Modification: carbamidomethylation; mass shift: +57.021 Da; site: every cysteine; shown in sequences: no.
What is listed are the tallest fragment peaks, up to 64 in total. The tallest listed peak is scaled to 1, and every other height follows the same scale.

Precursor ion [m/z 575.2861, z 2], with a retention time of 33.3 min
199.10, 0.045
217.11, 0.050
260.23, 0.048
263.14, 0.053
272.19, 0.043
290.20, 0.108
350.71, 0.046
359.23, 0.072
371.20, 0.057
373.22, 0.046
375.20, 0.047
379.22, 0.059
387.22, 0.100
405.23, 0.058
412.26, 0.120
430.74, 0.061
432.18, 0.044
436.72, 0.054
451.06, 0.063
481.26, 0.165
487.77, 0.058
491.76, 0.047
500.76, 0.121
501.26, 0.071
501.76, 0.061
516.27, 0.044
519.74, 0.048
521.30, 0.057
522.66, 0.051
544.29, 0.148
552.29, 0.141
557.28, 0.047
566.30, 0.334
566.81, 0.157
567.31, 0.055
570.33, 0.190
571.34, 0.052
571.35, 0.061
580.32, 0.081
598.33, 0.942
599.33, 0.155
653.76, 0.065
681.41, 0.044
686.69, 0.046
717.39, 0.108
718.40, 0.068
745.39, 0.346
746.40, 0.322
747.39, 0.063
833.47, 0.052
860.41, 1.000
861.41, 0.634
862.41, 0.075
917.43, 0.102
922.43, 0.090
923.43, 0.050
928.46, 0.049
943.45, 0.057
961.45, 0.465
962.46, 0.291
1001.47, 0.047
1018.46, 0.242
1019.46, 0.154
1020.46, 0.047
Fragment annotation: 290.20: y3 +TGL; 405.23: y4 +D; 552.29: y5 +F; 922.43: y8 +PSW; 412.26: b4; 598.33: b5 +W; 745.39: b6 +F; 860.41: b7 +D; 961.45: b8 +T; 481.26: b8^2+; 1018.46: b9 +G; 272.19: y3-H2O; 387.22: y4-H2O; 580.32: b5-H2O; 943.45: b8-H2O; 1001.47: b9-NH3; 570.33: a5; 717.39: a6; 566.30: prec-H2O^2+; 599.33: b5 isotope; 861.41: b7 isotope; 923.43: y8 isotope; 962.46: b8 isotope; 1019.46: b9 isotope
Leading candidate: RAPSWFDTGL 99%
Mass error: -3.3 ppm
Bonds covered: 7 of 9
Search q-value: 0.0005
From protein: Alpha-crystallin B chain (CRYAB, P02511)
Residues whose order the peaks leave open: R1-A2, P3-S4

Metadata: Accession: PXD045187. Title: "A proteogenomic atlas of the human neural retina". Sample species: Homo sapiens. Recorded for this sample: material: neural retina; clinical group: healthy (no visual impairment). Cleavage enzyme: chymotrypsin. MS used: timsTOF Pro 2. Expect fragment mass errors of up to 0.5 m/z.